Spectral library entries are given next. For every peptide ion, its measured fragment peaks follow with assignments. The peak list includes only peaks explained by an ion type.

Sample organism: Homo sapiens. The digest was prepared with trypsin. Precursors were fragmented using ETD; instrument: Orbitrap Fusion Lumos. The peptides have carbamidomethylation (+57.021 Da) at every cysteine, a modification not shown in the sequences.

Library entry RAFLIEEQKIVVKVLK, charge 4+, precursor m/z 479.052
174.135 244 c1
244.178 414 z2
245.172 246 c2
343.247 380 z3
392.241 241 c3
471.341 412 z4
505.326 167 c4
519.862 370 z9++
566.827 332 c9++
584.383 857 z10++
618.409 743 c5
648.904 617 z11++
669.477 181 z6
722.438 793 c12++
747.451 999 c6
786.484 472 c13++
786.987 512 c13++ isotope
836.022 424 c14++
836.521 636 c14++ isotope
876.492 270 c7
1168.763 280 z10+H
1297.808 261 z11+H
Match confidence: very strong